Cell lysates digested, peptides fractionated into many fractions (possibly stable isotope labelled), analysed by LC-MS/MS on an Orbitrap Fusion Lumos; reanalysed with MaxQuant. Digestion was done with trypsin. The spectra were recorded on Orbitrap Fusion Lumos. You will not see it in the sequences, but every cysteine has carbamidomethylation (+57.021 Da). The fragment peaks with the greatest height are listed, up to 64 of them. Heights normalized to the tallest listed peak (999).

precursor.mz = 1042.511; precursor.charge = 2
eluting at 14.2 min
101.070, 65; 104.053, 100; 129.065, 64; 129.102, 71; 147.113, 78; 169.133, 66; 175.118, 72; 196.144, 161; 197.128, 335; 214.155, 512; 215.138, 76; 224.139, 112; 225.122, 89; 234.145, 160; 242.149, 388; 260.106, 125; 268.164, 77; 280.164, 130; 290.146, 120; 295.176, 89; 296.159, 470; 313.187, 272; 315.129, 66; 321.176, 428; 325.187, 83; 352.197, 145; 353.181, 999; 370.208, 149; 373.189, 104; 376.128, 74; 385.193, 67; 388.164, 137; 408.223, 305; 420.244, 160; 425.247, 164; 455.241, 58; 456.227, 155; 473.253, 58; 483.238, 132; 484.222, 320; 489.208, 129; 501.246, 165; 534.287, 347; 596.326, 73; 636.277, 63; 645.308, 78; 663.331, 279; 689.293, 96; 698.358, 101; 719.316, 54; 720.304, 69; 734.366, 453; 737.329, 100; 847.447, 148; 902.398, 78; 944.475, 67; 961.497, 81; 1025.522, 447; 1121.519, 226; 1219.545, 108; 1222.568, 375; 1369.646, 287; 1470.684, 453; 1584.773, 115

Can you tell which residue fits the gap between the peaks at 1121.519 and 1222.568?
For a gap of 101.049, the match is threonine (T), with residue mass 101.048.

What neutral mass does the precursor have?
Mass (neutral) 2083.007 Da, computed as (m/z − 1.00728) × 2.

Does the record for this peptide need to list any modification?
No, none to report.

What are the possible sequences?
QLAGMITFTCNLAENVSSK - 99%

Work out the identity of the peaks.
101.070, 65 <a(1)>; 104.053, 100 <imm. M>; 129.065, 64 <int AG>; 129.102, 71 <y(1)-18>; 147.113, 78 <y(1)>; 169.133, 66 <unassigned>; 175.118, 72 <unassigned>; 196.144, 161 <unassigned>; 197.128, 335 <int IT-18>; 214.155, 512 <a(2)>; 215.138, 76 <int IT>; 224.139, 112 <b(2)-18>; 225.122, 89 <b(2)-17>; 234.145, 160 <y(2)>; 242.149, 388 <b(2)>; 260.106, 125 <int AGM>; 268.164, 77 <unassigned>; 280.164, 130 <unassigned>; 290.146, 120 <unassigned>; 295.176, 89 <b(3)-18>; 296.159, 470 <b(3)-17>; 313.187, 272 <b(3)>; 315.129, 66 <int AEN>; 321.176, 428 <y(3)>; 325.187, 83 <unassigned>; 352.197, 145 <b(4)-18>; 353.181, 999 <b(4)-17>; 370.208, 149 <b(4)>; 373.189, 104 <int LAGM>; 376.128, 74 <int TCN>; 385.193, 67 <unassigned>; 388.164, 137 <int CNL>; 408.223, 305 <unassigned>; 420.244, 160 <y(4)>; 425.247, 164 <unassigned>; 455.241, 58 <unassigned>; 456.227, 155 <unassigned>; 473.253, 58 <a(5)>; 483.238, 132 <b(5)-18>; 484.222, 320 <b(5)-17>; 489.208, 129 <unassigned>; 501.246, 165 <b(5)>; 534.287, 347 <y(5)>; 596.326, 73 <b(6)-18>; 636.277, 63 <unassigned>; 645.308, 78 <unassigned>; 663.331, 279 <y(6)>; 689.293, 96 <unassigned>; 698.358, 101 <b(7)-17>; 719.316, 54 <unassigned>; 720.304, 69 <unassigned>; 734.366, 453 <y(7)>; 737.329, 100 <unassigned>; 847.447, 148 <y(8)>; 902.398, 78 <unassigned>; 944.475, 67 <y(9)-17>; 961.497, 81 <y(9)>; 1025.522, 447 <unassigned>; 1121.519, 226 <y(10)>; 1219.545, 108 <b(11)-18>; 1222.568, 375 <y(11)>; 1369.646, 287 <y(12)>; 1470.684, 453 <y(13)>; 1584.773, 115 <unassigned>

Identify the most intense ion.
m/z 353.181 corresponds to b(4)-17, i.e. the first 4 residues (QLAG), charge 1+ after loss of ammonia.

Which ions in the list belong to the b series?
b2, b3, b4 and b5.

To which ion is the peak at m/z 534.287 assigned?
m/z 534.287 = y(5); the last 5 residues (NVSSK), charge 1+.

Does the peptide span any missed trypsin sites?
No missed sites.